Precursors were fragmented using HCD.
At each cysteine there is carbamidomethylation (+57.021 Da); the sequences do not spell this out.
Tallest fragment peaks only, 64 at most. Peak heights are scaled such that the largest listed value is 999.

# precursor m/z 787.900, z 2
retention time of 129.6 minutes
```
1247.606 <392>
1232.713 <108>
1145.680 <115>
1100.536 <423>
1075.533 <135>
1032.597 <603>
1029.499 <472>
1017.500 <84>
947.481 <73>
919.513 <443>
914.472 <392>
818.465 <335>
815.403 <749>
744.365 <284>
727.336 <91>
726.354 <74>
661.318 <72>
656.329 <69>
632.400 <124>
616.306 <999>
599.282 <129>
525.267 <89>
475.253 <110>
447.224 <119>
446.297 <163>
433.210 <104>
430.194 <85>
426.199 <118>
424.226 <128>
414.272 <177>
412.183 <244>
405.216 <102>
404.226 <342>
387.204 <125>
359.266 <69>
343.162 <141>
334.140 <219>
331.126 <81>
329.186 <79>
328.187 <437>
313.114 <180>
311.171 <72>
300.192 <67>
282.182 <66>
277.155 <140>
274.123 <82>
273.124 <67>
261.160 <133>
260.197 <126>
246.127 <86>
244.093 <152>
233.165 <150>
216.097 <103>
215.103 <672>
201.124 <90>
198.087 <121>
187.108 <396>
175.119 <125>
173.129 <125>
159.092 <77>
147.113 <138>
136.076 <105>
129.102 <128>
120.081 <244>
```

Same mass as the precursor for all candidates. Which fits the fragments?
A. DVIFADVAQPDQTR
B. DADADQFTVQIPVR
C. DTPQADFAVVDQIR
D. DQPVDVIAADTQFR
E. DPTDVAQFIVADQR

The answer is DVIFADVAQPDQTR, option A.

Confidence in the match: 90%
Interpreted peaks: 120.081 = immonium F, 175.119 = y1, 187.108 = a2, 215.103 = b2, 216.097 = internal-DQ-CO, 233.165 = internal-IF-CO, 244.093 = internal-DQ, 261.160 = internal-IF, 300.192 = a3, 328.187 = b3, 334.140 = internal-FAD, 404.226 = y3, 412.183 = internal-AQPD, 433.210 = internal-FADV, 447.224 = internal-IFAD, 475.253 = b4, 599.282 = y5-NH3, 616.306 = y5, 661.318 = b6, 726.354 = y6-H2O, 727.336 = y6-NH3, 744.365 = y6, 815.403 = y7, 914.472 = y8, 1029.499 = y9, 1100.536 = y10, 1247.606 = y11